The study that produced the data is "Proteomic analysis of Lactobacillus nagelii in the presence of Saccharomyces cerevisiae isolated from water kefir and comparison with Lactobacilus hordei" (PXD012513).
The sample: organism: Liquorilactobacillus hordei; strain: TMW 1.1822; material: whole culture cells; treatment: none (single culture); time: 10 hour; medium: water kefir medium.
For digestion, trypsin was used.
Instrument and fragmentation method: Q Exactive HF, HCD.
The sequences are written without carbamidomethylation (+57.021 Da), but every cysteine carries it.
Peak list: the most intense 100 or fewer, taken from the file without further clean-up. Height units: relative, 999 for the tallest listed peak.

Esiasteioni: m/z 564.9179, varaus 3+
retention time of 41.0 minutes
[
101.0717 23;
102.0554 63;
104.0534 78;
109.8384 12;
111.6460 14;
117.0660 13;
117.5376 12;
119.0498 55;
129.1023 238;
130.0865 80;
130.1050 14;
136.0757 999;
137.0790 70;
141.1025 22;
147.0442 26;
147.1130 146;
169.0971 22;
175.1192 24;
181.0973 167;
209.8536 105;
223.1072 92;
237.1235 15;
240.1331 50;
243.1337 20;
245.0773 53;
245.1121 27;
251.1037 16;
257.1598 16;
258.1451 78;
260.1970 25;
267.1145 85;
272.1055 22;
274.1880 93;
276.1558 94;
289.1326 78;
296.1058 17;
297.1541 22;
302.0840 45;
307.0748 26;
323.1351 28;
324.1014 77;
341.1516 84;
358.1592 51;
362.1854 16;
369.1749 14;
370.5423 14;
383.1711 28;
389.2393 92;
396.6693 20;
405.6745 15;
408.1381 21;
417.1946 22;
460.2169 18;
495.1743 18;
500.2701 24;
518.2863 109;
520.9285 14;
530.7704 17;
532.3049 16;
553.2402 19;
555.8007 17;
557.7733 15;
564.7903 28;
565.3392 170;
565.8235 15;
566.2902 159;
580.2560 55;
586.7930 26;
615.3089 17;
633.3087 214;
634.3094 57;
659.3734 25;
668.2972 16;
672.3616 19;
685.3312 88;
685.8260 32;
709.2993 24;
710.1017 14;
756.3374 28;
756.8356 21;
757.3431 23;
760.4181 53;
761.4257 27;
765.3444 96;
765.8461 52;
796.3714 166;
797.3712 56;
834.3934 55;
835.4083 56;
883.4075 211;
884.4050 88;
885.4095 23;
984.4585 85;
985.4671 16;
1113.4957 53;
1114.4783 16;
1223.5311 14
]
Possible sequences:
1. YCKQETSYDELEK (0.99)
Elemental formula: C72H109N17O28S
Error: -1.8 ppm
Share of listed intensity explained: 66%
Bonds covered: 11 of 12
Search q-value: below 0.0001
Protein match: Serine--tRNA ligase (serS, A0A3Q8CB08)
Neutral mass: 1691.732 Da
Order not fixed by the main ion series: K3-Q4
Peak annotations: 101.0717 is immonium Q; 102.0554 is immonium E; 129.1023 is y1-18; 130.0865 is y1-17; 130.1050 is y1-18 M+1; 136.0757 is immonium Y; 137.0790 is immonium Y M+1; 147.1130 is y1; 223.1072 is SY-28 internal; 243.1337 is EL internal; 245.0773 is DE internal; 251.1037 is SY internal; 257.1598 is KQ internal; 258.1451 is y2-18; 276.1558 is y2; 289.1326 is CK internal; 296.1058 is a2; 324.1014 is b2; 358.1592 is DEL internal; 389.2393 is y3; 396.6693 is b6-18(2+); 405.6745 is b6(2+); 408.1381 is YDE internal; 417.1946 is CKQ internal; 495.1743 is SYDE internal; 500.2701 is y4-18; 518.2863 is y4; 580.2560 is b4; 633.3087 is y5; 634.3094 is y5 M+1; 685.3312 is y11(2+); 709.2993 is b5; 756.3374 is y12-18(2+); 756.8356 is y12-18(2+) M+1; 757.3431 is y12-18(2+) M+2; 765.3444 is y12(2+); 765.8461 is y12(2+) M+1; 796.3714 is y6; 797.3712 is y6 M+1; 883.4075 is y7; 884.4050 is y7 M+1; 885.4095 is y7 M+2; 984.4585 is y8; 985.4671 is y8 M+1; 1113.4957 is y9; 1223.5311 is y10-18